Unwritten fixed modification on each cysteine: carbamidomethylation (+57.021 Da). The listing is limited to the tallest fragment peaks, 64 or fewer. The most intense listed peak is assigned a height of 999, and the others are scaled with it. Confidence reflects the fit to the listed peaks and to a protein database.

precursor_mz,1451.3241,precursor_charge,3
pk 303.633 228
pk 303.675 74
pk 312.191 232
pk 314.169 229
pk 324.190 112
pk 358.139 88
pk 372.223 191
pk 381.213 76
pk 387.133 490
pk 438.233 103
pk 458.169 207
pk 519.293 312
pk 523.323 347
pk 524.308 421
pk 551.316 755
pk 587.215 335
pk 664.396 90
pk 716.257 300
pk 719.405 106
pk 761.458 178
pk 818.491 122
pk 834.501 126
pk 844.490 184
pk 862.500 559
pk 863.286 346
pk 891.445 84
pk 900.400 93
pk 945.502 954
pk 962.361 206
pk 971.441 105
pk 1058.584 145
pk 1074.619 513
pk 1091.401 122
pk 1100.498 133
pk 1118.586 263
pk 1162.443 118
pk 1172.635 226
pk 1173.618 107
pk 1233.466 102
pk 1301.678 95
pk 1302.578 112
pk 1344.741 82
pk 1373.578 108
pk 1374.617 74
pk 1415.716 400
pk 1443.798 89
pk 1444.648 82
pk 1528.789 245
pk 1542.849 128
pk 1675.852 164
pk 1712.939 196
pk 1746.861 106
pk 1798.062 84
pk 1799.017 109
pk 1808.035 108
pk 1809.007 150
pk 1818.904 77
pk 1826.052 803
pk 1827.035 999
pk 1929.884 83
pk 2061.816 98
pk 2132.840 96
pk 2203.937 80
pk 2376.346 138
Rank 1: [-17.0265]-QQM[+15.9949]AEEM[+15.9949]VEAAGEDERELAAEMAAAFLNENLPESIFGAPK
How sure: 99%
Molecular formula: C185H287N47O68S3
Calculated mass: 4350.9607 Da
Intensity explained: 40%
Bonds covered: 22 of 39
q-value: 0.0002
Source protein: Splicing factor 3B subunit 3 (SF3B3, Q15393)
Protein's organism: Homo sapiens
Order taken from the database: Q1-M3, G12-L18, E21-A25, P32-E33, S34-I35, G37-K40
Interpreted peaks: [(314.169, "internal ELA"), (372.223, "y4"), (387.133, "b3"), (458.169, "b4"), (519.293, "y5"), (587.215, "b5"), (716.257, "b6"), (719.405, "y7"), (863.286, "b7"), (945.502, "y9"), (962.361, "b8"), (1058.584, "y10"), (1091.401, "b9"), (1162.443, "b10"), (1172.635, "y11"), (1233.466, "b11"), (1301.678, "y12"), (1415.716, "y13"), (1528.789, "y14"), (1675.852, "y15"), (2061.816, "b18"), (2132.840, "b19"), (2203.937, "b20")]

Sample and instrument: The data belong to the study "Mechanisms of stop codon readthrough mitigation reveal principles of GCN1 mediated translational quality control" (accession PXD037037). Organisms in this study: Caenorhabditis elegans and Homo sapiens. The protease used was trypsin. Setup: Q Exactive HF, HCD.